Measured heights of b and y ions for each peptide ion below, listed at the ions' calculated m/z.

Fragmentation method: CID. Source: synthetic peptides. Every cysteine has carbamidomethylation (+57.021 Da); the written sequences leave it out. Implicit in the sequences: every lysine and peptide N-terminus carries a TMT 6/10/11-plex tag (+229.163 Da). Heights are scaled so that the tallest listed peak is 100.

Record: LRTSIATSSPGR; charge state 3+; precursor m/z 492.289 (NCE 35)
{175.12, 16} y1;
{232.14, 3} y2;
{250.18, 10} b2^2;
{300.71, 3} b3^2;
{302.66, 2} y6^2;
{329.19, 22} y3;
{338.17, 2} y7^2;
{343.25, 4} b1;
{344.22, 13} b4^2;
{394.72, 2} y8^2;
{400.76, 13} b5^2;
{416.23, 28} y4;
{436.28, 20} b6^2;
{438.23, 3} y9^2;
{499.36, 3} b2;
{503.26, 26} y5;
{530.32, 23} b8^2;
{566.81, 3} y11^2;
{573.84, 100} b9^2;
{600.40, 10} b3;
{604.30, 47} y6;
{622.36, 8} b10^2;
{650.87, 94} b11^2;
{675.34, 44} y7;
{687.44, 3} b4;
{788.43, 7} y8;
{800.52, 2} b5;
{871.56, 2} b6;
{875.46, 4} y9;
{972.60, 1} b7;
{976.51, 2} y10;
{1146.67, 1} b9

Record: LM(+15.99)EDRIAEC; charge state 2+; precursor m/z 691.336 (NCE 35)
{602.32, 100} b8^2;
{619.33, 20} b3;
{648.31, 80} y5;
{734.36, 40} b4;
{763.34, 40} y6

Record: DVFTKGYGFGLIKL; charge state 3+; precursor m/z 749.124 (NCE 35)
{345.20, 41} b1;
{386.78, 3} y5^2;
{444.27, 22} b2;
{488.82, 3} y7^2;
{489.36, 49} y2;
{525.32, 25} b5^2;
{553.83, 37} b6^2;
{570.35, 7} y8^2;
{591.33, 20} b3;
{602.44, 39} y3;
{635.37, 69} b7^2;
{663.88, 42} b8^2;
{692.38, 24} b4;
{715.53, 17} y4;
{737.41, 34} b9^2;
{765.92, 73} b10^2;
{772.55, 47} y5;
{777.49, 22} y10^2;
{822.46, 100} b11^2;
{828.02, 42} y11^2;
{879.01, 63} b12^2;
{901.55, 71} y12^2;
{919.62, 20} y6;
{951.09, 44} y13^2;
{976.64, 53} y7;
{1049.64, 5} b5;
{1106.66, 3} b6;
{1139.70, 14} y8;
{1196.72, 27} y9;
{1269.72, 3} b7;
{1326.75, 2} b8;
{1473.81, 3} b9;
{1643.92, 5} b11;
{1757.00, 3} b12

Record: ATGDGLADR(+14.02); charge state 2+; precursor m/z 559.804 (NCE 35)
{189.13, 34} y1;
{244.65, 1} y4^2;
{273.16, 18} y5^2;
{301.21, 13} b1;
{304.16, 3} y2;
{330.67, 2} y6^2;
{359.18, 5} y7^2;
{375.20, 3} y3;
{402.26, 5} b2;
{459.28, 6} b3;
{488.28, 8} y4;
{545.30, 100} y5;
{574.30, 80} b4;
{631.32, 8} b5;
{660.33, 4} y6;
{717.35, 6} y7;
{744.41, 14} b6;
{815.45, 13} b7;
{818.40, 15} y8;
{930.47, 74} b8

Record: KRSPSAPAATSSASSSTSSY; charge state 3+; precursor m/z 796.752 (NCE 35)
{269.11, 9} y2;
{356.15, 6} y3;
{457.19, 2} y4;
{507.83, 5} b5^2;
{543.35, 20} b6^2;
{544.22, 8} y5;
{587.43, 8} b1;
{591.87, 3} b7^2;
{627.39, 28} b8^2;
{631.26, 8} y6;
{662.91, 41} b9^2;
{713.43, 41} b10^2;
{718.29, 31} y7;
{756.95, 20} b11^2;
{800.46, 5} b12^2;
{835.98, 100} b13^2;
{876.36, 5} y9;
{879.50, 83} b14^2;
{923.02, 73} b15^2;
{963.39, 5} y10;
{966.53, 69} b16^2;
{1017.05, 91} b17^2;
{1060.57, 72} b18^2;
{1064.44, 5} y11;
{1104.09, 11} b19^2;
{1135.47, 2} y12;
{1303.56, 3} y14

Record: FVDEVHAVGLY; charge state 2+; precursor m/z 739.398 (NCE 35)
{451.26, 2} y4;
{478.76, 35} b6^2;
{514.27, 57} b7^2;
{522.29, 1} y5;
{563.81, 46} b8^2;
{591.33, 10} b3;
{592.32, 100} b9^2;
{648.86, 46} b10^2;
{659.35, 3} y6;
{720.38, 8} b4;
{758.42, 3} y7;
{819.45, 14} b5;
{887.46, 3} y8;
{956.50, 10} b6;
{1027.54, 8} b7;
{1126.61, 1} b8

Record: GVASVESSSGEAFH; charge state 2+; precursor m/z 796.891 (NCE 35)
{287.19, 3} b1;
{303.15, 18} y2;
{374.18, 13} y3;
{386.26, 16} b2;
{457.30, 12} b3;
{503.22, 3} y4;
{544.33, 18} b4;
{560.25, 8} y5;
{643.40, 31} b5;
{647.28, 9} y6;
{734.31, 7} y7;
{772.44, 56} b6;
{821.34, 17} y8;
{859.47, 28} b7;
{946.50, 22} b8;
{950.39, 8} y9;
{1033.54, 17} b9;
{1049.45, 4} y10;
{1090.56, 10} b10;
{1136.49, 6} y11;
{1207.52, 9} y12;
{1219.60, 50} b11;
{1290.64, 70} b12;
{1306.59, 1} y13;
{1437.71, 100} b13

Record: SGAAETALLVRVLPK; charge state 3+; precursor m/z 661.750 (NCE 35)
{237.17, 2} y2^2;
{317.20, 7} b1;
{374.22, 5} b2;
{376.28, 20} y1;
{421.29, 3} y5^2;
{445.26, 9} b3;
{470.83, 3} y6^2;
{473.33, 100} y2;
{516.30, 10} b4;
{527.37, 5} y7^2;
{583.91, 4} y8^2;
{586.41, 20} y3;
{619.43, 6} y9^2;
{645.34, 22} b5;
{649.89, 22} b11^2;
{669.96, 46} y10^2;
{685.48, 28} y4;
{699.42, 12} b12^2;
{734.48, 9} y11^2;
{746.39, 6} b6;
{755.96, 35} b13^2;
{770.00, 24} y12^2;
{804.49, 4} b14^2;
{805.51, 8} y13^2;
{817.43, 22} b7;
{834.02, 41} y14^2;
{841.58, 3} y5;
{930.51, 23} b8;
{940.65, 3} y6;
{1043.59, 8} b9;
{1053.73, 2} y7;
{1142.66, 4} b10;
{1166.82, 2} y8;
{1237.86, 2} y9;
{1338.90, 1} y10;
{1510.92, 7} b13

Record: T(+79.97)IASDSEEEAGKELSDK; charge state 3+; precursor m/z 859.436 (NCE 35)
{376.28, 42} y1;
{411.18, 9} b1;
{491.30, 6} y2;
{524.27, 4} b2;
{578.33, 7} y3;
{589.36, 4} y6^2;
{595.31, 4} b3;
{617.87, 9} y7^2;
{653.39, 27} y8^2;
{691.42, 8} y4;
{717.91, 19} y9^2;
{782.44, 11} y10^2;
{797.36, 26} b5;
{820.46, 100} y5;
{846.96, 8} y11^2;
{878.92, 6} b12^2;
{884.40, 4} b6;
{890.47, 67} y12^2;
{943.45, 6} b13^2;
{947.99, 14} y13^2;
{991.50, 24} y14^2;
{999.99, 7} b14^2;
{1013.44, 3} b7;
{1027.02, 34} y15^2;
{1043.50, 7} b15^2;
{1083.56, 61} y16^2;
{1101.02, 25} b16^2;
{1142.48, 3} b8;
{1177.72, 3} y6;
{1234.74, 3} y7;
{1271.52, 5} b9;
{1305.78, 2} y8;
{1342.56, 5} b10;
{1563.86, 8} y10

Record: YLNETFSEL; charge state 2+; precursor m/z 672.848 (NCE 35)
{261.14, 8} y2;
{348.18, 31} y3;
{393.23, 4} b1;
{495.24, 27} y4;
{506.32, 15} b2;
{596.29, 12} y5;
{620.36, 12} b3;
{725.34, 4} y6;
{749.40, 19} b4;
{839.38, 4} y7;
{850.45, 38} b5;
{997.52, 100} b6;
{1084.55, 35} b7;
{1213.59, 12} b8

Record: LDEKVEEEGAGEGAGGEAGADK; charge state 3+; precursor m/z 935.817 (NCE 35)
{343.25, 5} b1;
{376.28, 76} y1;
{458.28, 46} b2;
{472.79, 11} b4^2;
{491.30, 21} y2;
{522.33, 11} b5^2;
{531.27, 3} y10^2;
{562.34, 14} y3;
{586.85, 34} b6^2;
{587.32, 26} b3;
{595.80, 3} y11^2;
{619.36, 58} y4;
{624.31, 4} y12^2;
{651.37, 47} b7^2;
{688.34, 2} y14^2;
{690.40, 67} y5;
{715.89, 52} b8^2;
{744.40, 45} b9^2;
{779.92, 53} b10^2;
{808.43, 29} b11^2;
{817.38, 3} y16^2;
{819.44, 15} y6;
{872.95, 89} b12^2;
{876.46, 31} y7;
{881.90, 7} y17^2;
{901.46, 57} b13^2;
{936.98, 3} b14^2;
{944.58, 5} b4;
{965.49, 44} b15^2;
{994.00, 33} b16^2;
{1004.52, 17} y9;
{1043.65, 10} b5;
{1058.53, 98} b17^2;
{1061.54, 66} y10;
{1094.04, 64} b18^2;
{1110.06, 16} y19^2;
{1122.56, 23} b19^2;
{1158.07, 9} b20^2;
{1172.69, 11} b6;
{1174.58, 55} y20^2;
{1190.59, 10} y11;
{1215.59, 100} b21^2;
{1232.10, 16} y21^2;
{1247.61, 31} y12;
{1301.74, 12} b7;
{1318.64, 8} y13;
{1375.67, 23} y14;
{1430.78, 12} b8;
{1487.80, 7} b9;
{1504.71, 10} y15;
{1558.84, 11} b10;
{1615.86, 7} b11;
{1633.75, 7} y16;
{1744.90, 9} b12;
{1762.79, 3} y17;
{1801.92, 1} b13;
{1861.86, 1} y18;
{1872.96, 2} b14

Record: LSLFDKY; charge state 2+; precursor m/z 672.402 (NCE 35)
{343.25, 20} b1;
{430.29, 18} b2;
{539.34, 100} y2;
{543.37, 14} b3;
{654.37, 10} y3;
{690.44, 7} b4;
{801.43, 12} y4;
{805.47, 60} b5;
{914.52, 7} y5;
{1001.55, 14} y6